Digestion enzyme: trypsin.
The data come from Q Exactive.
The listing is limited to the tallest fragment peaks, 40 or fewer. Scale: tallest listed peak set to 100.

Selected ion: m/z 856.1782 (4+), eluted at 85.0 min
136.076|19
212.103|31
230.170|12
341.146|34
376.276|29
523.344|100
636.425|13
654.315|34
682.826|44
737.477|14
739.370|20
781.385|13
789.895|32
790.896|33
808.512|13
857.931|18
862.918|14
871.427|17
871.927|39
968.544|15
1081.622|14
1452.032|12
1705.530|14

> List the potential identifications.
(+229.16)-EYRPVC(+57.02)GTDGITYPNEC(+57.02)VLC(+57.02)ATIFK(+229.16), 0.99

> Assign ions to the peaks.
- imm(Y), 136.076
- internal PN, 212.103
- whole tag, 230.170
- internal PNE, 341.146
- y1, 376.276
- y2, 523.344
- y3, 636.425
- b9++, 654.315
- b10++, 682.826
- y4, 737.477
- b11++, 739.370
- b12-NH3++, 781.385
- b12++, 789.895
- y5, 808.512
- b13-NH3++, 862.918
- b13++, 871.427
- y6, 968.544
- y7, 1081.622

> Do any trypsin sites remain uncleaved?
Zero.

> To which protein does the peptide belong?
Si:dkey-203a12.2 (spink2.7, A0A0R4IW50), residues 40 to 64.

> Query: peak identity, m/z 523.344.
Identity of m/z 523.344: y2 - the last 2 residues (FK), charge 1+.